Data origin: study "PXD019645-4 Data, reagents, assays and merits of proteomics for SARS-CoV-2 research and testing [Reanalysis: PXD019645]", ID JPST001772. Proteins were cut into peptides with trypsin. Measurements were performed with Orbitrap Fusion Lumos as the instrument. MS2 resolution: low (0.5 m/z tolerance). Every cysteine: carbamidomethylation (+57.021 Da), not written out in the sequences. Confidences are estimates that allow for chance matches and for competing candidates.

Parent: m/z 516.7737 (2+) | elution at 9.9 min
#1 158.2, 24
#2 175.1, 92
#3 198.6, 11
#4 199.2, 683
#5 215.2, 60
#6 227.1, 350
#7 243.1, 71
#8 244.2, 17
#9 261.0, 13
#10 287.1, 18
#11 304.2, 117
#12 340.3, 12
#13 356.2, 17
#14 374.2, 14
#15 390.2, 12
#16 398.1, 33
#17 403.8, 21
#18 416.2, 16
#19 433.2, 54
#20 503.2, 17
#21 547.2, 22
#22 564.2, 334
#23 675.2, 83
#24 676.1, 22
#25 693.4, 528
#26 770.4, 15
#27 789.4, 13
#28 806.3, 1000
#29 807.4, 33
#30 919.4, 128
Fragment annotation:
175.1  y1
304.2  y2
806.3  y6
403.8  y6++
919.4  y7
227.1  b2
356.2  b3
158.2  y1-NH3
199.2  a2
807.4  y6 isotope
Candidate sequences:
1. LIEMEIER (prob. 0.95)
Theoretical neutral mass: 1031.5321 Da
Mass error: +0.7 ppm
Matched intensity: 64%
Observed mass: 1031.533 Da
Stretches of unproven order: M4-I6